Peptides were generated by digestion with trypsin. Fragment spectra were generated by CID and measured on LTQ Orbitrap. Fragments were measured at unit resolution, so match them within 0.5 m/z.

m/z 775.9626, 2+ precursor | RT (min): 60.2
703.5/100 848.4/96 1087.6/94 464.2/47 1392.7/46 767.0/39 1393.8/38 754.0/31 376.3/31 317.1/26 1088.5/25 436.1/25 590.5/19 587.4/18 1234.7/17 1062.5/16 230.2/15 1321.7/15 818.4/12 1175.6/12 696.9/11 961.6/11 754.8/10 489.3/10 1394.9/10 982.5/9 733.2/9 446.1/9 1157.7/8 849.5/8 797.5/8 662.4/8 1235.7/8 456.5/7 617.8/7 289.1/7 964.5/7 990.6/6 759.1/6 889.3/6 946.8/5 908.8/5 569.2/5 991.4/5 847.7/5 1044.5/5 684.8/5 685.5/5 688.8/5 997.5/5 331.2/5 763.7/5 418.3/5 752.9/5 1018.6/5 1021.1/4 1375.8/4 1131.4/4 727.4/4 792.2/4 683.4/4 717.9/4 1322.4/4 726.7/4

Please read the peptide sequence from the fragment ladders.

A precursor at m/z 775.9626 with charge 2+ means a neutral mass of 1549.911 Da.

With water plus a proton (19.018) as the starting point, the y ladder from the C-terminus reads:
y1 376.3: +357.3 = K(+229.16)
y2 489.3: +113.0 = L/I
y3 590.5: +101.2 = T
y4 703.5: +113.0 = L/I
y5 818.4: +114.9 = D
y7 990.6: +172.2 = a gap consistent with A + T, or D + G
y8 1087.6: +97.0 = P
y9 1234.7: +147.1 = F
From the final y ion to the full peptide (MH+): 316.2 = S with the terminal +229.16

Reading from the N-terminal end, the b series starts at a proton (1.007):
b1 317.1: +316.1 = S with the terminal +229.16
b2 464.2: +147.1 = F
b4 662.4: +198.2 = a gap consistent with P + T, or V + V
b5 733.2: +70.8 = A
b6 848.4: +115.2 = D
b7 961.6: +113.2 = L/I
b8 1062.5: +100.9 = T
b9 1175.6: +113.1 = L/I
Final b -> MH+ less water: 357.3 = K(+229.16)

The complement of y 990.6 lies 101.1 from b 662.4: T

The matched peptide reads [TMT6plex]-SFPTADLTLK[TMT6plex] and has a calculated mass of 1549.912 Da. These steps cannot tell L from I.

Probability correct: 99%
Assigned peaks: 703.5 [y4] | 848.4 [b6] | 1087.6 [y8] | 464.2 [b2] | 767.0 [p-H2O++] | 376.3 [y1] | 317.1 [b1] | 1088.5 [y8 isotope] | 436.1 [a2] | 590.5 [y3] | 1234.7 [y9] | 1062.5 [b8] | 818.4 [y5] | 1175.6 [b9] | 961.6 [b7] | 489.3 [y2] | 733.2 [b5] | 446.1 [b2-H2O] | 1157.7 [b9-H2O] | 849.5 [b6 isotope] | 662.4 [b4] | 1235.7 [y9 isotope] | 617.8 [y9++] | 289.1 [a1] | 990.6 [y7] | 1044.5 [b8-H2O] | 685.5 [y4-H2O]